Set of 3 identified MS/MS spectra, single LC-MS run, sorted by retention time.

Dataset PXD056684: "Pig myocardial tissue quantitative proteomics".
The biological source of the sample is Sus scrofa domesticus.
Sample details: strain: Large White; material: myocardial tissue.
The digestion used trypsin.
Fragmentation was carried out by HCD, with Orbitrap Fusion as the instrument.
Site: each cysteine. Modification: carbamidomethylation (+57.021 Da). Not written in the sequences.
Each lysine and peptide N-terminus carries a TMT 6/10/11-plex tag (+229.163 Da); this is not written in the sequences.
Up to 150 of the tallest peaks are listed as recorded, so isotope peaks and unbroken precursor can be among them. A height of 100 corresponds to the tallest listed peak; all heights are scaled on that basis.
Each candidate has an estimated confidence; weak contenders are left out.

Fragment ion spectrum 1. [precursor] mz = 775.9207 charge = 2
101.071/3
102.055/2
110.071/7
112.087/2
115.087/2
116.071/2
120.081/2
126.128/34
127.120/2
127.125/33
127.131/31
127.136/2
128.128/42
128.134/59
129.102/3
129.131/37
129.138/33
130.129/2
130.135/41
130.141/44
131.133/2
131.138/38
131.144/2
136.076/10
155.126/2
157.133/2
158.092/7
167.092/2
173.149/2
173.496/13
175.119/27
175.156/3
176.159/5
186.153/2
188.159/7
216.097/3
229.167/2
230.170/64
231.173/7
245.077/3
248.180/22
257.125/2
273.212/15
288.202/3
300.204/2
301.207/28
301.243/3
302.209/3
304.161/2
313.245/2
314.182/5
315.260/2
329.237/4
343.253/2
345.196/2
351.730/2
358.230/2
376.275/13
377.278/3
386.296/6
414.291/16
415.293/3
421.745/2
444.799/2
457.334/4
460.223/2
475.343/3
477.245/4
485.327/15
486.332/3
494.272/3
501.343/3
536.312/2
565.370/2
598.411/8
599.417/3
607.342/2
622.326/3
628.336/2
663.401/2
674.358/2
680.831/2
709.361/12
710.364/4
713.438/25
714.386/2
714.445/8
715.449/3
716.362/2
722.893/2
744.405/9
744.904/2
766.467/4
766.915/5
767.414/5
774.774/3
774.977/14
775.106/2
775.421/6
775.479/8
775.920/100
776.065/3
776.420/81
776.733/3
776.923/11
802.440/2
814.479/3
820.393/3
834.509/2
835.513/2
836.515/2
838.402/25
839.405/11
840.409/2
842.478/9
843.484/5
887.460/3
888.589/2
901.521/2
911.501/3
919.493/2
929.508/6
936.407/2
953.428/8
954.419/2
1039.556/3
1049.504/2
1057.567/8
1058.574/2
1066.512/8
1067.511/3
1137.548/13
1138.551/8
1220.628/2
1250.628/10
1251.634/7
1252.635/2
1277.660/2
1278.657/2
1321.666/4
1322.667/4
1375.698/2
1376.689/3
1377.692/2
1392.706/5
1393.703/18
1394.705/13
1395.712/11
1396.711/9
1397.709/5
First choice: ALALDESQYGVR
Chance of being right: 99%
Theoretical neutral mass: 1549.8303 Da
Error: -2.2 ppm
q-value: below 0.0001
Residues whose order the peaks leave open: none
Explained peaks:
m/z 175.119: y1
m/z 494.272: y4
m/z 622.326: y5
m/z 709.361: y6
m/z 838.402: y7
m/z 953.428: y8
m/z 1066.512: y9
m/z 1137.548: y10
m/z 1250.628: y11
m/z 301.207: b1
m/z 414.291: b2
m/z 485.327: b3
m/z 598.411: b4
m/z 713.438: b5
m/z 842.478: b6
m/z 929.508: b7
m/z 1057.567: b8
m/z 1220.628: b9
m/z 1277.660: b10
m/z 158.092: y1-NH3
m/z 314.182: y3-NH3
m/z 477.245: y4-NH3
m/z 820.393: y7-H2O
m/z 936.407: y8-NH3
m/z 911.501: b7-H2O
m/z 1039.556: b8-H2O
m/z 273.212: a1
m/z 386.296: a2
m/z 457.334: a3
m/z 814.479: a6
m/z 901.521: a7
m/z 766.915: prec-H2O++
m/z 775.920: prec++
m/z 216.097: internal SQ
m/z 245.077: internal DE
m/z 101.071: Imm-Q
m/z 102.055: Imm-E
m/z 112.087: Imm-R-NH3
m/z 136.076: Imm-Y
m/z 230.170: intact tag
m/z 126.128: reporter
m/z 127.120: reporter
m/z 127.125: reporter
m/z 127.131: reporter
m/z 127.136: reporter
m/z 128.128: reporter
m/z 128.134: reporter
m/z 129.131: reporter
m/z 129.138: reporter
m/z 130.129: reporter
m/z 130.135: reporter
m/z 130.141: reporter
m/z 131.133: reporter
m/z 131.138: reporter
m/z 131.144: reporter
m/z 231.173: intact tag 13C
m/z 302.209: b1 13C
m/z 415.293: b2 13C
m/z 486.332: b3 13C
m/z 599.417: b4 13C
m/z 710.364: y6 13C
m/z 714.445: b5 13C
m/z 715.449: b5 13C2
m/z 767.414: prec-H2O++ 13C
m/z 776.420: prec++ 13C
m/z 776.923: prec++ 13C2
m/z 839.405: y7 13C
m/z 840.409: y7 13C2
m/z 843.484: b6 13C
m/z 1058.574: b8 13C
m/z 1067.511: y9 13C
m/z 1138.551: y10 13C
m/z 1251.634: y11 13C
m/z 1252.635: y11 13C2
m/z 1278.657: b10 13C

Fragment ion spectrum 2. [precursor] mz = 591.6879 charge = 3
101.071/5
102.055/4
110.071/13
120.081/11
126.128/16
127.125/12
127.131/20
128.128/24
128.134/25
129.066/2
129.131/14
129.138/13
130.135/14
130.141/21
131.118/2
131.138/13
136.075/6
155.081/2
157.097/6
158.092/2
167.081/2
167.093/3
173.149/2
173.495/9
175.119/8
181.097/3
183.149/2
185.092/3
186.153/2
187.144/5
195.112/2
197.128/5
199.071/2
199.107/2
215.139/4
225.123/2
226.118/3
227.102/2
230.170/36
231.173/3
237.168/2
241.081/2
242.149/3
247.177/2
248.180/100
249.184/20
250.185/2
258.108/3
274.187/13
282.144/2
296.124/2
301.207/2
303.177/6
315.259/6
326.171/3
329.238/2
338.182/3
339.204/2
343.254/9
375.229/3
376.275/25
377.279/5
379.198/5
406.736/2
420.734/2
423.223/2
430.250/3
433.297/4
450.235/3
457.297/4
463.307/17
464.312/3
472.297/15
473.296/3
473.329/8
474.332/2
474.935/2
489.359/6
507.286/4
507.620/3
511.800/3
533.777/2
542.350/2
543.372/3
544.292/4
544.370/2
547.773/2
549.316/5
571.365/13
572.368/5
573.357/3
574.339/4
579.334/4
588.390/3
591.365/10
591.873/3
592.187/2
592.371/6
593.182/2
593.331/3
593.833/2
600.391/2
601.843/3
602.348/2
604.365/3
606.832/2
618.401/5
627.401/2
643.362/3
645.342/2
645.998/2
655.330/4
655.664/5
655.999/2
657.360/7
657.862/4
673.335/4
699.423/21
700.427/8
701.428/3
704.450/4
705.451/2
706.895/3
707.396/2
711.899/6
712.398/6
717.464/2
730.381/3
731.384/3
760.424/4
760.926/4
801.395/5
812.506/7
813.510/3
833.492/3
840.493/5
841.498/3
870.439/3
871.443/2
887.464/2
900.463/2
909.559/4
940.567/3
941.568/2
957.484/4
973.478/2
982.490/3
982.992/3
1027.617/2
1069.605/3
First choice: LEVQLQELQSK
Chance of being right: 99%
Theoretical neutral mass: 1772.0449 Da
Error: -1.7 ppm
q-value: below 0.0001
Residues whose order the peaks leave open: L8-Q9
Explained peaks:
m/z 376.275: y1
m/z 463.307: y2
m/z 704.450: y4
m/z 833.492: y5
m/z 343.254: b1
m/z 472.297: b2
m/z 571.365: b3
m/z 699.423: b4
m/z 812.506: b5
m/z 940.567: b6
m/z 1069.605: b7
m/z 573.357: y3-H2O
m/z 574.339: y3-NH3
m/z 706.895: y10-H2O++
m/z 315.259: a1
m/z 543.372: a3
m/z 101.071: Imm-Q
m/z 102.055: Imm-E
m/z 230.170: intact tag
m/z 126.128: reporter
m/z 127.125: reporter
m/z 127.131: reporter
m/z 128.128: reporter
m/z 128.134: reporter
m/z 129.131: reporter
m/z 129.138: reporter
m/z 130.135: reporter
m/z 130.141: reporter
m/z 131.138: reporter
m/z 231.173: intact tag 13C
m/z 377.279: y1 13C
m/z 464.312: y2 13C
m/z 473.296: b2 13C
m/z 544.370: a3 13C
m/z 572.368: b3 13C
m/z 700.427: b4 13C
m/z 701.428: b4 13C2
m/z 705.451: y4 13C
m/z 707.396: y10-H2O++ 13C
m/z 813.510: b5 13C
m/z 941.568: b6 13C

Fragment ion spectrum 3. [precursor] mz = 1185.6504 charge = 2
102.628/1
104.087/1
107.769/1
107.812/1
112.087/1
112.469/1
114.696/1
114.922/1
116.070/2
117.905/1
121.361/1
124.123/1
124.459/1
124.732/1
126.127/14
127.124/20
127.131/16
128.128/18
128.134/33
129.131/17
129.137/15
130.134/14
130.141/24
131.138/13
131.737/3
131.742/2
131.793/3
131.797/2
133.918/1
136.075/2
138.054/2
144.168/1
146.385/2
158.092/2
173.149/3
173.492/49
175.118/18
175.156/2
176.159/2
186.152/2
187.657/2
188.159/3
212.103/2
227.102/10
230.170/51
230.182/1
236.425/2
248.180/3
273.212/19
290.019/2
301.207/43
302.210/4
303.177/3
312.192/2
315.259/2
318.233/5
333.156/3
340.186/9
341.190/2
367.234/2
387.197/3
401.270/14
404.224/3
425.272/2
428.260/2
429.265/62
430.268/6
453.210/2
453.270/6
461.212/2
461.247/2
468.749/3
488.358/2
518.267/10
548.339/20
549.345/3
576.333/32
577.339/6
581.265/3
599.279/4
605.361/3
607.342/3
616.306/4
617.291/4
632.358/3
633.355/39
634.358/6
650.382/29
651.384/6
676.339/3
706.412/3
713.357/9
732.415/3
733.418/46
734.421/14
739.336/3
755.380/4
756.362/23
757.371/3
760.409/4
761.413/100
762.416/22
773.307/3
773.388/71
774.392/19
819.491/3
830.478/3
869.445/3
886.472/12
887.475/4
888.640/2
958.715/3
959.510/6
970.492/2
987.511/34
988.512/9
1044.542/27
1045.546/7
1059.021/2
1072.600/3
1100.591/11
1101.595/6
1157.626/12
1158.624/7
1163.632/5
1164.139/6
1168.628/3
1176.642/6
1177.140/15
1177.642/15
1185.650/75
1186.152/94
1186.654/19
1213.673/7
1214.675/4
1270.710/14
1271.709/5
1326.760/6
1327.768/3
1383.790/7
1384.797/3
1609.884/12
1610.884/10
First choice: AQFGQPEILLGTIPGTGGTQR
Chance of being right: 99%
Theoretical neutral mass: 2369.2906 Da
Error: -1.8 ppm
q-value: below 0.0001
Residues whose order the peaks leave open: P6-E7, G15-T16
Explained peaks:
m/z 175.118: y1
m/z 303.177: y2
m/z 404.224: y3
m/z 461.247: y4
m/z 518.267: y5
m/z 676.339: y7
m/z 773.388: y8
m/z 886.472: y9
m/z 1044.542: y11
m/z 1157.626: y12
m/z 1270.710: y13
m/z 1609.884: y16
m/z 301.207: b1
m/z 429.265: b2
m/z 576.333: b3
m/z 633.355: b4
m/z 761.413: b5
m/z 987.511: b7
m/z 1100.591: b8
m/z 1213.673: b9
m/z 1326.760: b10
m/z 1383.790: b11
m/z 158.092: y1-NH3
m/z 387.197: y3-NH3
m/z 755.380: y8-H2O
m/z 756.362: y8-NH3
m/z 869.445: y9-NH3
m/z 273.212: a1
m/z 401.270: a2
m/z 548.339: a3
m/z 605.361: a4
m/z 733.418: a5
m/z 959.510: a7
m/z 1072.600: a8
m/z 1176.642: prec-H2O++
m/z 1177.140: prec-NH3++
m/z 1185.650: prec++
m/z 227.102: internal PE
m/z 312.192: internal TIP
m/z 333.156: internal QFG
m/z 340.186: internal PEI
m/z 453.270: internal PEIL
m/z 461.212: internal QFGQ
m/z 112.087: Imm-R-NH3
m/z 230.170: intact tag
m/z 126.127: reporter
m/z 127.124: reporter
m/z 127.131: reporter
m/z 128.128: reporter
m/z 128.134: reporter
m/z 129.131: reporter
m/z 129.137: reporter
m/z 130.134: reporter
m/z 130.141: reporter
m/z 131.138: reporter
m/z 302.210: b1 13C
m/z 341.190: internal PEI 13C
m/z 430.268: b2 13C
m/z 549.345: a3 13C
m/z 577.339: b3 13C
m/z 634.358: b4 13C
m/z 734.421: a5 13C
m/z 757.371: y8-NH3 13C
m/z 762.416: b5 13C
m/z 774.392: y8 13C
m/z 887.475: y9 13C
m/z 988.512: b7 13C
m/z 1045.546: y11 13C
m/z 1101.595: b8 13C
m/z 1158.624: y12 13C
m/z 1177.642: prec-NH3++ 13C
m/z 1186.152: prec++ 13C
m/z 1186.654: prec++ 13C2
m/z 1214.675: b9 13C
m/z 1271.709: y13 13C
m/z 1327.768: b10 13C
m/z 1384.797: b11 13C
m/z 1610.884: y16 13C